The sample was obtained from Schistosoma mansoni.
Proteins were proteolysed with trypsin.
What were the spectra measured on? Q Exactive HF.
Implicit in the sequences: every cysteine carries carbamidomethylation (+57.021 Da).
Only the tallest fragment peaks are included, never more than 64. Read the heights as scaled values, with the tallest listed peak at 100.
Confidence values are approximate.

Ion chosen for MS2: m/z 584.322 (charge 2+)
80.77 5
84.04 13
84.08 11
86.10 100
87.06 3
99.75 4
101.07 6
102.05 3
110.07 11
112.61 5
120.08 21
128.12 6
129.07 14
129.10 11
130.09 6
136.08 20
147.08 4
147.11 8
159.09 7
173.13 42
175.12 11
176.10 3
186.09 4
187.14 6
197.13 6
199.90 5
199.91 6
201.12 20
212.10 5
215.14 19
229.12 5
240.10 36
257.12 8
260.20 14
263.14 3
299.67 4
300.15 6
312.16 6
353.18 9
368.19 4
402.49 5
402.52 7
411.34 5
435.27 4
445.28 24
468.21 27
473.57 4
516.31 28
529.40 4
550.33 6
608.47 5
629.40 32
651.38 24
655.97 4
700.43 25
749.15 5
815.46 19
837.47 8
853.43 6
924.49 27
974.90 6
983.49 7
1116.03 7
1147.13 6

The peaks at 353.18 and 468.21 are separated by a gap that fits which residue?
The residue mass of aspartate (D) is 115.03, which matches the gap of 115.03.

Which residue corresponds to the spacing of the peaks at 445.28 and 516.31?
The step is 71.03; alanine (A) has residue mass 71.04 and matches it.

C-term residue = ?
K, that is, lysine.

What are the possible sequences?
[Gln->pyro-Glu]-QQLDALAGQLK
Confidence: very high

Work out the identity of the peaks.
a1 (84.04), imm. K-NH3 (84.08), imm. L/I (86.10), imm. Q (101.07), internal AG (129.07), y1-H2O (129.10), y1-NH3 (130.09), y1 (147.11), internal GQ (186.09), internal LD-CO (201.12), a2 (212.10), internal LD (229.12), b2 (240.10), internal AGQ (257.12), y2 (260.20), internal LDA (300.15), b3 (353.18), y4 (445.28), b4 (468.21), y5 (516.31), y6 (629.40), y7 (700.43), y8 (815.46)

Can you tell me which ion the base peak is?
m/z 86.10 represents imm. L/I, namely the immonium ion of leucine or isoleucine.

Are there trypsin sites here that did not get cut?
Count: 0.

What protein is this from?
Dynein heavy chain, cytoplasmic (A0A3Q0KQP0), residues 1384 to 1394; number of other genes with the same peptide: 3.